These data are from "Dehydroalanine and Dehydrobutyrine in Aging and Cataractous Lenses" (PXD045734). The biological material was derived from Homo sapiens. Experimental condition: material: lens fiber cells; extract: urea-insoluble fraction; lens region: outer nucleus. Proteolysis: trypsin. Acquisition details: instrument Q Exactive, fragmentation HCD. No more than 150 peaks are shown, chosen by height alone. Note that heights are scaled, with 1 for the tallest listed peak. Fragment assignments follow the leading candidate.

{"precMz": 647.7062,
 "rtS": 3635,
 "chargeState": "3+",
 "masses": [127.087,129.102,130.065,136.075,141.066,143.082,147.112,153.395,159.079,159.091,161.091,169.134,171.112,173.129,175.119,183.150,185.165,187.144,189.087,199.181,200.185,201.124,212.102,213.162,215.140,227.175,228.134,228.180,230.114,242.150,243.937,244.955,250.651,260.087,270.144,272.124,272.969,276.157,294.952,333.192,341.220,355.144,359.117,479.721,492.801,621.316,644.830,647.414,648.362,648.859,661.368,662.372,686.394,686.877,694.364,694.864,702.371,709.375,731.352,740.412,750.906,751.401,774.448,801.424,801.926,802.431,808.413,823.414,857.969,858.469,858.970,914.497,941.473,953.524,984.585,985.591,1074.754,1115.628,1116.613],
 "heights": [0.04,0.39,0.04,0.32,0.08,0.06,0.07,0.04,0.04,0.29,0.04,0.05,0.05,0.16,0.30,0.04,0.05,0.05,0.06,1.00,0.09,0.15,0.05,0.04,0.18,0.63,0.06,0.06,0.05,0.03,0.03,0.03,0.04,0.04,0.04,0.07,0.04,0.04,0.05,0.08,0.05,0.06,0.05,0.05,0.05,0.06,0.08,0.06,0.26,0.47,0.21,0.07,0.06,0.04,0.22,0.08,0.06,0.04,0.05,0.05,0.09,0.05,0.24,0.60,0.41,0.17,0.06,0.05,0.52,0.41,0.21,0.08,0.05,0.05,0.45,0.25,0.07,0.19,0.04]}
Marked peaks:
y1 147.112
y2 333.192
y6 661.368
y7 774.448
y9 984.585
y9^2 492.801
y10 1115.628
y13^2 686.394
y15^2 801.424
y16^2 857.969
y17^2 914.497
b2 227.175
y1-18 129.102
a2 199.181
internal LG 171.112
internal GLG 228.134
internal LGLG 341.220
internal N(+0.98)N(+0.98)GA 359.117
immonium W 159.091
a2 M+1 200.185
b2 M+1 228.180
y6 M+1 662.372
y15^2 M+1 801.926
y15^2 M+2 802.431
y16^2 M+1 858.469
y16^2 M+2 858.970
y9 M+1 985.591
Peptide: LLLN(+0.98)N(+0.98)GAKMPILGLGTWK
Estimated confidence: 0.98
Modifications: deamidation on N4 and deamidation on N5
Molecular formula: C90H149N21O24S
Precursor mass error: +8.4 ppm
Cleavages seen: 10 of 17
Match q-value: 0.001
Protein match: Aldo-keto reductase family 1 member B1 (AKR1B1, P15121)
Residues: 5-22
Protein's organism: Homo sapiens
Order not shown by the fragments: G6-K8, P10-I11, G13-T16